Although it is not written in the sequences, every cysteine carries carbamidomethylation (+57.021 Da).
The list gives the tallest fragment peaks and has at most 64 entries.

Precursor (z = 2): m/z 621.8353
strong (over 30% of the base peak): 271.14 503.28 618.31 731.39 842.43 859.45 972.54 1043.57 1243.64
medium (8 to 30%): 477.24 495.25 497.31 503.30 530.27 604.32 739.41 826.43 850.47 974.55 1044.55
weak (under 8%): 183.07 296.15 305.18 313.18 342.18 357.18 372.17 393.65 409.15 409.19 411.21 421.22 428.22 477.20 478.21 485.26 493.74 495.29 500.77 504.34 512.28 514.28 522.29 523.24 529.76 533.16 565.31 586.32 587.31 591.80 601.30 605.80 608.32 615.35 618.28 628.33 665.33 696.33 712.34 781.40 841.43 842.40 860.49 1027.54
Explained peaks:
mz,ion
859.45,y(8)
503.28,y(5)
731.39,y(7)
1043.57,y(10)
618.31,y(6)
842.43,y(8)-NH3
271.14,b(3)
972.54,y(9)
495.25,b(5)-NH3
305.18,y(3)
485.26,y(5)-H2O
586.32,y(11)²⁺
841.43,y(8)-H2O
421.22,y(8)-H2O²⁺
512.28,b(5)
313.18,int QAL
357.18,int QID
522.29,y(10)²⁺
Potential peptides:
- AQALQIDPTSAK (prob. 0.99)
Chemical formula: C53H91N15O19
Matched intensity: 58%
Bonds covered: 8 of 11
Measured neutral mass: 1241.656 Da

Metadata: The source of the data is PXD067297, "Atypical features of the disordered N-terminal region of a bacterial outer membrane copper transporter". The sample was taken from Caulobacter vibrioides NA1000. The sample: strain: NA1000; medium: PYE. For digestion, trypsin was used. Mass spectrometer used: timsTOF Pro.